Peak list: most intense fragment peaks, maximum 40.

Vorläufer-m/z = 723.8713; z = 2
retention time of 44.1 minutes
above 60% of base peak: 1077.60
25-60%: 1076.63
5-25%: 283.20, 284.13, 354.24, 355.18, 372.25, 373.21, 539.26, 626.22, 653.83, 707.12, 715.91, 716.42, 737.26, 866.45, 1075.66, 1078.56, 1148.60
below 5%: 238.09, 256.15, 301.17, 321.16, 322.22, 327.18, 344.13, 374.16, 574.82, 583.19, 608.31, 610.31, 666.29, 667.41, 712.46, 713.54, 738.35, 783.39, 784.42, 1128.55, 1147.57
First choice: AASAAPIEAGSSISSK
Chance of being right: 0.90
Alternative assignments: nothing close
Modifications: none
Elemental formula: C60H103N17O24
Monoisotopic mass: 1445.7362 Da
Precursor error: -5.6 ppm
Intensity explained: 19%
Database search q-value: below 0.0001
Protein match: Coatomer subunit alpha (AB1Y20_023311, A0AB34JGL1)
Species: Prymnesium parvum
Precursor neutral mass: 1445.728 Da
Order taken from the database: A1-A4, P6-G10, S11-I13, S14-K16
Peak identities:
* 321.16 = y3
* 608.31 = y6
* 1075.66 = y11
* 301.17 = b4
* 372.25 = b5
* 1128.55 = y12-H2O
* 283.20 = b4-H2O
* 354.24 = b5-H2O
* 344.13 = a5

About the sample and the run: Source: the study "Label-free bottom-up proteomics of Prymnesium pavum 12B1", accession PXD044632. Taxonomy: Prymnesium parvum. Experimental condition: strain: 12B1; material: lyophilized cell pellet; extract: tryptic peptides (urea/SDS lysate). Protease: trypsin. Fragmentation was carried out by CID, with Orbitrap Fusion as the instrument. Low-resolution MS/MS; allow 0.5 m/z on fragment masses.